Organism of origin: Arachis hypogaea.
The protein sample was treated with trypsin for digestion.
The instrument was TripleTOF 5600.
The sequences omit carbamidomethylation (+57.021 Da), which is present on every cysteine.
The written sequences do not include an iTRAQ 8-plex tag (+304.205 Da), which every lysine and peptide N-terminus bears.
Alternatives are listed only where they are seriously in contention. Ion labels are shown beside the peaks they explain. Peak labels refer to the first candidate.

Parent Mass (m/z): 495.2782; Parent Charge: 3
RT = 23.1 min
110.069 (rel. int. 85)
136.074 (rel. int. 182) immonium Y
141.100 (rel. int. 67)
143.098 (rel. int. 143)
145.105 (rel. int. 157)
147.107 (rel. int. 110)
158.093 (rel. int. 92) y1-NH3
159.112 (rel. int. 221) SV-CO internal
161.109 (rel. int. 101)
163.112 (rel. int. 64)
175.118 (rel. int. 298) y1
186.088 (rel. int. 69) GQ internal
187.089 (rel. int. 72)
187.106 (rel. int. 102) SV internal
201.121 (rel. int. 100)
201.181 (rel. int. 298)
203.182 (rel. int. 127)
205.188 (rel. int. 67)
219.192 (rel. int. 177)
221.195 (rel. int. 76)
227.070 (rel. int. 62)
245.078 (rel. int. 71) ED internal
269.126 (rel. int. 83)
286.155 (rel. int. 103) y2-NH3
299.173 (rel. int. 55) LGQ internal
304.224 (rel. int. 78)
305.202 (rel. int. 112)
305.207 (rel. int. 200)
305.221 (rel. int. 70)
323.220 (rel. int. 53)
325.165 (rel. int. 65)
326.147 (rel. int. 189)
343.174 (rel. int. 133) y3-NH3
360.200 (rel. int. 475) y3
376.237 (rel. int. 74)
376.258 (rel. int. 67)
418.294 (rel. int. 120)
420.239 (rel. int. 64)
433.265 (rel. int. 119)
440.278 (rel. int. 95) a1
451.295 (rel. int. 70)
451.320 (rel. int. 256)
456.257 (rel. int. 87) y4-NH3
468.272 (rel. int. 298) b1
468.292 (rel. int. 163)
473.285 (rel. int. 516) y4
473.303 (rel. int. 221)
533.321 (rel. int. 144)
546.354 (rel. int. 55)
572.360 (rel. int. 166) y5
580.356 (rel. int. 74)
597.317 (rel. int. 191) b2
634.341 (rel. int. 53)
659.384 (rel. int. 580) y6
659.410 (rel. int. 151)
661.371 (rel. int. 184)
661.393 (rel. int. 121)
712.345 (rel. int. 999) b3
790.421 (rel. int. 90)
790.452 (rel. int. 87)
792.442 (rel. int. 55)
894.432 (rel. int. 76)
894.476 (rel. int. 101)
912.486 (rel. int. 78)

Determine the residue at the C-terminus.
Arginine (R).

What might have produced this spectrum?
YEDISVLGQR 99%

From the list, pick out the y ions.
y1, y3, y4, y5 and y6.

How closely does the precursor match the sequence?
Theoretical m/z 495.2734; mass error +9.6 ppm.

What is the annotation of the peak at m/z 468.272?
Ion: b1. m/z: 468.272. Corresponds to the first residue (Y), charge 1+.